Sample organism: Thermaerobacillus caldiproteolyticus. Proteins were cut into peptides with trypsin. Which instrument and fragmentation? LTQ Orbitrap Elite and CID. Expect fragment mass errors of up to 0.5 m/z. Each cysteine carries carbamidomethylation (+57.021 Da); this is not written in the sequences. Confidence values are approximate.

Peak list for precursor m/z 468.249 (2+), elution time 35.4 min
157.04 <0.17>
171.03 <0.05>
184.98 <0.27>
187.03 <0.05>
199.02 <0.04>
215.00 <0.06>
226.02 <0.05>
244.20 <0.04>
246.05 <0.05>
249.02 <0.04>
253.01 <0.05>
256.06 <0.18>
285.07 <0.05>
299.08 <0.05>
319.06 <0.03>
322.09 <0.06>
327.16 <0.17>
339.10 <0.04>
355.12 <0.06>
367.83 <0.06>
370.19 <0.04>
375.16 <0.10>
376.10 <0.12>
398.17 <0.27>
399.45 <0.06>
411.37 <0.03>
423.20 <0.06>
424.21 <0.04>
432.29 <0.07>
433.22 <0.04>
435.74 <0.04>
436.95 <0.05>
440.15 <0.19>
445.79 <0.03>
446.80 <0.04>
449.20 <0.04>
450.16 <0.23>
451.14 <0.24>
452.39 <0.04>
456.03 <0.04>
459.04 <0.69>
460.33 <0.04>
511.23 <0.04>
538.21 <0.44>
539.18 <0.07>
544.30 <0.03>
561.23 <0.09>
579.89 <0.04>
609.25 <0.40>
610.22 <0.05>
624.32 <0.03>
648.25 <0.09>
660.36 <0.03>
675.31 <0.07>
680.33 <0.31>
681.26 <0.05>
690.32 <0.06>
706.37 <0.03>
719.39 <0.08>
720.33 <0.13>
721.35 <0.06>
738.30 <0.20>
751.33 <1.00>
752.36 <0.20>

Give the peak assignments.
* 246.05 = y2
* 375.16 = y3
* 538.21 = y4
* 609.25 = y5
* 680.33 = y6
* 751.33 = y7
* 376.10 = y7++
* 184.98 = b2
* 256.06 = b3
* 327.16 = b4
* 398.17 = b5
* 561.23 = b6
* 690.32 = b7
* 370.19 = a5
* 157.04 = a2 or y1-H2O
* 459.04 = precursor-H2O++
* 539.18 = y4 isotope
* 610.22 = y5 isotope
* 681.26 = y6 isotope
* 752.36 = y7 isotope

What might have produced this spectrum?
AIAAAYEAR (confidence 0.99)

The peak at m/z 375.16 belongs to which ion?
The peak at m/z 375.16 belongs to y3, i.e. the last 3 residues (EAR), charge 1+.